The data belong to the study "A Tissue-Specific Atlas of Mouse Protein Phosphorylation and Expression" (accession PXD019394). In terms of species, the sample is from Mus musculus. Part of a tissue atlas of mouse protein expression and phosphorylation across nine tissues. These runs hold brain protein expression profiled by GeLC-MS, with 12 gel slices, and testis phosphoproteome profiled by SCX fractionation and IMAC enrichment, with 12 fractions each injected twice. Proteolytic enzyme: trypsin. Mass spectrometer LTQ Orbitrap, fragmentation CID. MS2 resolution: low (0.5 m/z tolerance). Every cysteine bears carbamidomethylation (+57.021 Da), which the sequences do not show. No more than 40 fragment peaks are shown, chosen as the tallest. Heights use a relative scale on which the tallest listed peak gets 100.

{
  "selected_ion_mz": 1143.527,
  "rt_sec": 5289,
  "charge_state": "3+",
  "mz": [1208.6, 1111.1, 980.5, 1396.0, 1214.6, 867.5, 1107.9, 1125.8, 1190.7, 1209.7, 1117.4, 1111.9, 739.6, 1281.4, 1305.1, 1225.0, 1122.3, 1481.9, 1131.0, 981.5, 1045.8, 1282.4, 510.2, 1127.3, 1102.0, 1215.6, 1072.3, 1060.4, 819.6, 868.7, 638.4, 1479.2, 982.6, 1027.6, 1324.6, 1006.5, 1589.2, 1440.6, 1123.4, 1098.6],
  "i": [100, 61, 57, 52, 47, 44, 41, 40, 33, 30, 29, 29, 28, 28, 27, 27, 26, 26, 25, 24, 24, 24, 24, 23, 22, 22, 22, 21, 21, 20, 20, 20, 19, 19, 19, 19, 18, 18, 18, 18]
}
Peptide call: SPLTICFPEYPGSN[Deamidated]TYEDAAAYIQTQFESK, fair
Measured neutral mass: 3427.559 Da
Peak identities:
* 510.2 = y4
* 638.4 = y5
* 867.5 = y7
* 868.7 = y7+i
* 980.5 = y8
* 981.5 = y8+i
* 1027.6 = b9-H2O
* 1072.3 = b19^2
* 1102.0 = y20-H2O^2
* 1107.9 = b20^2
* 1111.1 = y20^2
* 1208.6 = b10
* 1209.7 = b10+i
* 1214.6 = y10
* 1215.6 = y10+i
* 1225.0 = b22^2
* 1281.4 = b23^2
* 1396.0 = b25^2
* 1589.2 = b28-H2O^2